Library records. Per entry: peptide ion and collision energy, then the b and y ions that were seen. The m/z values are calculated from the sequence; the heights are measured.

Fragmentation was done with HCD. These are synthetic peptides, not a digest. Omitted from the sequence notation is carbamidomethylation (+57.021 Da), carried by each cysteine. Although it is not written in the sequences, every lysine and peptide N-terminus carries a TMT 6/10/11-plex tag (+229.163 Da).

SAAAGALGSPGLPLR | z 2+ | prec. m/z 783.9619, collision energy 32
175.119 54 y1
288.203 2 y2
317.202 63 b1
370.227 4 y7^2+
385.256 39 y3
388.239 65 b2
459.276 100 b3
498.340 4 y4
530.314 70 b4
555.361 6 y5
587.335 39 b5
652.414 54 y6
658.372 76 b6
739.446 18 y7
771.456 59 b7
796.468 61 y8
828.478 42 b8
909.552 44 y9
915.510 97 b9
980.589 26 y10
1037.610 92 y11
1069.584 30 b11
1108.647 79 y12
1179.684 63 y13
1182.668 68 b12
1250.722 60 y14
1392.805 19 b14

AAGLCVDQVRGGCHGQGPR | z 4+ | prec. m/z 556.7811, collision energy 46
175.119 10 y1
272.172 5 y2
301.207 20 b1
326.170 3 y6^2+
329.193 11 y3
372.244 25 b2
429.266 100 b3
457.252 8 y4
463.206 3 y9^2+
514.273 35 y5
541.257 2 y10^2+
542.350 42 b4
590.791 2 y11^2+
650.356 2 b10^2+
651.332 6 y6
654.821 15 y12^2+
678.866 1 b11^2+
702.381 13 b5
707.377 2 b12^2+
712.334 11 y13^2+
761.868 5 y14^2+
787.392 2 b13^2+
801.449 2 b6
841.884 4 y15^2+
868.384 3 y8
916.476 5 b7
925.406 11 y9
1044.535 1 b8

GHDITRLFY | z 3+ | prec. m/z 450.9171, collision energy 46
182.081 20 y1
212.629 70 b2^2+
270.142 43 b3^2+
287.192 88 b1
329.150 9 y2
424.251 58 b2
455.259 8 b6^2+
539.278 100 b3
598.335 6 y4
652.362 10 b4
699.382 24 y5
753.409 7 b5
812.466 6 y6

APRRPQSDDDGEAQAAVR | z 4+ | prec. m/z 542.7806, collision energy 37
173.116 1 y3^2+
175.119 29 y1
272.664 2 y5^2+
274.187 10 y2
301.207 4 b1
312.529 1 b6^3+
341.540 3 b7^3+
345.224 29 y3
355.735 3 b4^2+
379.882 100 b8^3+
404.261 1 b5^2+
416.262 71 y4
418.225 39 b9^3+
456.567 43 b10^3+
468.290 1 b6^2+
475.574 12 b11^3+
511.806 3 b7^2+
518.588 41 b12^3+
542.267 21 b13^3+
544.320 40 y5
569.320 32 b8^2+
584.954 9 b14^3+
608.633 2 b15^3+
615.357 30 y6
626.833 16 b9^2+
684.347 22 b10^2+
712.858 20 b11^2+
744.400 3 y7
777.379 46 b12^2+
801.421 12 y8
812.897 17 b13^2+
876.927 4 b14^2+
912.445 1 b15^2+
916.448 8 y9
1031.475 18 y10

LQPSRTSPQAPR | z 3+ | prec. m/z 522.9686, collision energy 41
175.119 39 y1
272.172 26 y2
284.664 26 y5^2+
343.209 19 y3
343.254 51 b1
406.253 12 b5^2+
471.313 100 b2
500.293 37 b7^2+
548.797 23 y10^2+
568.320 82 y5
612.849 74 b9^2+
648.367 18 b10^2+
655.352 35 y6
756.400 46 y7
1096.586 4 y10

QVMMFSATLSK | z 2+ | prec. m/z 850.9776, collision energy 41
358.229 100 b1
376.276 34 y1
457.297 63 b2
463.308 30 y2
576.392 17 y3
588.338 58 b3
677.440 13 y4
719.378 33 b4
748.477 9 y5
835.509 15 y6
866.447 15 b5
953.479 14 b6
982.577 9 y7
1024.516 6 b7
1113.618 6 y8
1125.563 6 b8
1325.679 2 b10
1343.726 2 y10

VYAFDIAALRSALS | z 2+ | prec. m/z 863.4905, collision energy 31
219.134 3 y2
329.239 89 b1
492.302 31 b2
533.304 9 y5
563.339 30 b3
646.388 7 y6
675.393 29 b10^2+
710.407 23 b4
717.425 8 y7
718.909 11 b11^2+
754.427 28 b12^2+
788.462 15 y8
810.969 74 b13^2+
825.434 100 b5
901.547 95 y9
938.518 14 b6
1009.556 19 b7
1016.573 16 y10
1080.593 14 b8
1163.642 17 y11
1193.677 5 b9
1234.679 21 y12
1397.742 34 y13

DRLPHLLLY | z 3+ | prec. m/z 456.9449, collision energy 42
182.081 12 y1
251.153 6 b2^2+
295.165 2 y2
307.695 3 b3^2+
345.197 5 b1
356.221 7 b4^2+
408.249 1 y3
424.751 100 b5^2+
481.293 29 b6^2+
501.298 5 b2
537.835 6 b7^2+
614.382 3 b3
711.435 5 b4
848.494 10 b5

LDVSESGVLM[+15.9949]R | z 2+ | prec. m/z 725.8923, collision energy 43
175.119 63 y1
343.254 27 b1
458.281 100 b2
557.350 29 b3
644.382 20 b4
773.424 23 b5
860.456 13 b6
894.435 2 y8
917.478 59 b7
1016.546 22 b8
1129.630 6 b9

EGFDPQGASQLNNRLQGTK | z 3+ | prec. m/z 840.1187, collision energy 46
359.213 36 b1
376.276 20 y1
388.247 5 y5^2+
416.234 29 b2
477.323 7 y2
534.345 21 y3
563.303 20 b3
580.341 6 y8^2+
662.403 9 y4
678.330 100 b4
872.487 2 y14^2+
903.441 4 b6
921.013 2 y15^2+
960.462 4 b7
1031.500 2 b8
1272.759 1 y9
1615.908 1 y13

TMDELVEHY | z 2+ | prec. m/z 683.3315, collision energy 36
182.081 1 y1
319.140 38 y2
331.218 8 b1
448.183 7 y3
462.258 6 b2
547.251 3 y4
577.285 39 b3
592.795 3 b8^2+
660.335 2 y5
706.328 96 b4
789.378 2 y6
819.412 100 b5
918.480 52 b6
1047.523 51 b7